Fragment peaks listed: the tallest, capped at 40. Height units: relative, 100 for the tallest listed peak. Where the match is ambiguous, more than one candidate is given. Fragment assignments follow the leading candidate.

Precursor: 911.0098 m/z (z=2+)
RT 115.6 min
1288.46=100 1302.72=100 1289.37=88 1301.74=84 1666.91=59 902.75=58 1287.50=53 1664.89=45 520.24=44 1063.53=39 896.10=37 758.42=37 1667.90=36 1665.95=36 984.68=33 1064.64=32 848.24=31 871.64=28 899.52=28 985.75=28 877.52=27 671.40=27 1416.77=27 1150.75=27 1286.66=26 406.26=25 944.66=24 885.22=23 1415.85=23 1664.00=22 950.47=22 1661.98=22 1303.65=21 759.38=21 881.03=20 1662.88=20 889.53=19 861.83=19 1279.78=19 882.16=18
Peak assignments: 406.26 b1, 520.24 b2, 671.40 y6, 758.42 y7, 759.38 y7 isotope, 871.64 y8, 950.47 b6, 984.68 y9, 1063.53 b7, 1064.64 b7 isotope, 1150.75 b8, 1301.74 y12, 1415.85 y13
Matches:
- (tmtpro)-TNPGYLLSPVTAQR (probable)
Calculated monoisotopic mass: 1820.0117 Da
Cleavages seen: 6 of 13
Observed mass: 1820.005 Da

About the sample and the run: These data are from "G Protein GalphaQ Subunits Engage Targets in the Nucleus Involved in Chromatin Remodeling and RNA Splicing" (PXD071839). Sample: Homo sapiens. Proximity labeling screen to identify signaling partners of the G protein alpha subunit Galphaq in HEK293A cells using TurboID fused to wild-type or constitutively active (Q209L) Galphaq, with a plasma membrane-targeted TurboID-CaaX as a non-specific control, each in triplicate. Biotinylated proteins were captured by streptavidin and quantified by TMT10plex multiplexed LC-MS/MS. Recorded for this sample: strain: HEK293A; material: cells; extract: streptavidin pulldown of biotinylated proteins; multiplexed conditions: Galphaq(Q209L)-TurboID, Galphaq(wild type)-TurboID, TurboID-CaaX control. Digestion of the proteins employed trypsin. Acquired on Orbitrap Fusion with CID. Expect fragment mass errors of up to 0.5 m/z.